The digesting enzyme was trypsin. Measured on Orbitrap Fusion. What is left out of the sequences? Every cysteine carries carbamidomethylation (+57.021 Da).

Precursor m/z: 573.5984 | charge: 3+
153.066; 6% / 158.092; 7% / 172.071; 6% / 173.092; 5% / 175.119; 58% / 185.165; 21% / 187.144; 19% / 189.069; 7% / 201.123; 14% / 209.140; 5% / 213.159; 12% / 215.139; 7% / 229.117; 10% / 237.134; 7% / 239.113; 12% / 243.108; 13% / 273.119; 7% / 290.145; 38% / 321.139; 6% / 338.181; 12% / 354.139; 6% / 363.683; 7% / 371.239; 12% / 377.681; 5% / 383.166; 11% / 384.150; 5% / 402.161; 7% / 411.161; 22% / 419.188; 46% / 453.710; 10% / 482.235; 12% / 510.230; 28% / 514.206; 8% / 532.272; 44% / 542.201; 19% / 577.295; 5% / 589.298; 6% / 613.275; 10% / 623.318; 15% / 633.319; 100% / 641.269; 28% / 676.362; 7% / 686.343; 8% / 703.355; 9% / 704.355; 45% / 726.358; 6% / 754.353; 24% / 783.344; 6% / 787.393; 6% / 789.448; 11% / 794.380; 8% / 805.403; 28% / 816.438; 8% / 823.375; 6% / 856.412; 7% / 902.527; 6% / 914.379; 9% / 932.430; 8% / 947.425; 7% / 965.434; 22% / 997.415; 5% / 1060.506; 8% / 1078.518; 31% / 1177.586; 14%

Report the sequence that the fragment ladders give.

Since the precursor at m/z 573.5984 has charge 3+, its neutral mass is 1717.773 Da.

For the y series, read from the C-terminus and start from water plus a proton (19.018):
y1 175.119: +156.101 = R
y2 290.145: +115.026 = D
y3 419.188: +129.043 = E
y4 532.272: +113.084 = L/I
y5 633.319: +101.047 = T
y6 704.355: +71.036 = A
y7 805.403: +101.048 = T
y8 965.434: +160.031 = C(+57.02)
y9 1078.518: +113.084 = L/I
y10 1177.586: +99.068 = V
From: last y ion; to: whole peptide (MH+); difference: 541.19 = an unassigned stretch

The b series goes from the N-terminus, and its starting value is a proton (1.007):
b2 189.069: +188.062 = a gap (could be G + M, or S + T, in either order)
b 542.201: +353.132 = an unassigned stretch
b 641.269: +99.068 = V
b 754.353: +113.084 = L/I
b 914.379: +160.026 = C(+57.02)

Putting the steps together: <188.062><353.132>VLCTATLEDR. This is not a full sequence. Leu and Ile weigh the same, so both are written L.

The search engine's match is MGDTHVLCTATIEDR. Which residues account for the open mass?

188.062 Da is MG, whose residues add up to 188.062.
353.132 Da is DTH, whose residues add up to 353.134.
Total: 1717.776 Da calculated, 1717.773 Da from the precursor.

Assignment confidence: 0.99
Ions assigned: y1 175.119; y2 290.145; y3 419.188; y4 532.272; y5 633.319; y6 704.355; y7 805.403; y8 965.434; y9 1078.518; y10 1177.586; y10^2 589.298; y14^2 794.380; b2 189.069; b5 542.201; b6 641.269; b6^2 321.139; b7 754.353; b7^2 377.681; b8 914.379; y1-NH3 158.092; y2-NH3 273.119; y3-NH3 402.161; y6-H2O 686.343; y7-H2O 787.393; y8-H2O 947.425; y9-H2O 1060.506; b9-H2O 997.415; a5 514.206; a6 613.275; a7 726.358; int. TA 173.092; int. VL-CO 185.165; int. TI-CO 187.144; int. HV-CO 209.140; int. VL 213.159; int. TI 215.139; int. HV 237.134; int. TH 239.113; int. THV 338.181; int. DTH 354.139; int. GDTH 411.161